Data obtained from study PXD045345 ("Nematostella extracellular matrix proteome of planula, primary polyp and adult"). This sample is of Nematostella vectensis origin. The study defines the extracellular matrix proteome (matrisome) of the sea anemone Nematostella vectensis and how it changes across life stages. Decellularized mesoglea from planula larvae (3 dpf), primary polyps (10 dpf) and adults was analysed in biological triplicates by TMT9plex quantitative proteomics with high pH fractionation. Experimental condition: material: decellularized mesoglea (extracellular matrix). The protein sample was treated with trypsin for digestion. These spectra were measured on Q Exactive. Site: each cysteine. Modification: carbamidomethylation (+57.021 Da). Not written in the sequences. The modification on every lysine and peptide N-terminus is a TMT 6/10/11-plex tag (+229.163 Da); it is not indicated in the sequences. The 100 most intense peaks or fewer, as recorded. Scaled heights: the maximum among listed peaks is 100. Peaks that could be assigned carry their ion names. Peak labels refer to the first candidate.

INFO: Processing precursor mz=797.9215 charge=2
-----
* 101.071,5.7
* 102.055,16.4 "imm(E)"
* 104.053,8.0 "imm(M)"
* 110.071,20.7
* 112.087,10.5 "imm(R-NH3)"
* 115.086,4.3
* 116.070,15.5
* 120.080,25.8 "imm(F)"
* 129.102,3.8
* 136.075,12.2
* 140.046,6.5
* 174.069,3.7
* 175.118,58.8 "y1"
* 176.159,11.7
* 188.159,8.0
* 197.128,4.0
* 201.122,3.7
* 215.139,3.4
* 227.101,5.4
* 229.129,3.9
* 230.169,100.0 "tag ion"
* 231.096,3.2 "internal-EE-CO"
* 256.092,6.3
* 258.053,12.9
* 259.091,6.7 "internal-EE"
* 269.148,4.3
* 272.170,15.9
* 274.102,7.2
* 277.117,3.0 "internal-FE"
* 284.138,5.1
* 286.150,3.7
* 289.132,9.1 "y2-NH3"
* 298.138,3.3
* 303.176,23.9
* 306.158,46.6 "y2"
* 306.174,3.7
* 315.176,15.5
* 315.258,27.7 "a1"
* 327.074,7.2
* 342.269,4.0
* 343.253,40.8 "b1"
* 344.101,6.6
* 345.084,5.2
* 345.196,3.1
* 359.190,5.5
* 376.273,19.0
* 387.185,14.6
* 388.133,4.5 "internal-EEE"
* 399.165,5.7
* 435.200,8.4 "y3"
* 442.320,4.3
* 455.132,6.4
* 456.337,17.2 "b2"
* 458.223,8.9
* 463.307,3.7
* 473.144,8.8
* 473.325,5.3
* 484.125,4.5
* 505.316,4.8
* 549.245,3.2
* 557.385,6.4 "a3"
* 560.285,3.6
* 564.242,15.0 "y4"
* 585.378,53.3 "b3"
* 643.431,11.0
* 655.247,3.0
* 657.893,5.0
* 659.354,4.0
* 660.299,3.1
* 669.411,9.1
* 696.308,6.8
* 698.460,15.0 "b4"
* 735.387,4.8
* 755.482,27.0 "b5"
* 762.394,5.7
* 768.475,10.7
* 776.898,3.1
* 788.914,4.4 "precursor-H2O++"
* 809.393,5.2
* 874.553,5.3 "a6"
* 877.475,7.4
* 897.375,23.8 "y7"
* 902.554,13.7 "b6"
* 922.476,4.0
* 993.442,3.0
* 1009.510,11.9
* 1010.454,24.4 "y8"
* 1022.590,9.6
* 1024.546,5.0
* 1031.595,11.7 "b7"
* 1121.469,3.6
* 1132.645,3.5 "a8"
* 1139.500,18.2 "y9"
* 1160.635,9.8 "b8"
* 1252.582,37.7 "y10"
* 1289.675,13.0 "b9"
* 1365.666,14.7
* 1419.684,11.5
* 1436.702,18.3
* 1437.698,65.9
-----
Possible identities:
#1 ILEIGFEEEMR - 99%
Molecular formula: C68[13C]4H116N15[15N]O22S; Precursor error: +0.6 ppm; Share of listed intensity explained: 54%; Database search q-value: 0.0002; Protein match: ATP-dependent RNA helicase (NEMVEDRAFT_v1g112850, A7SC22); Location: 160-170; Organism: Nematostella vectensis; Order taken from the database: none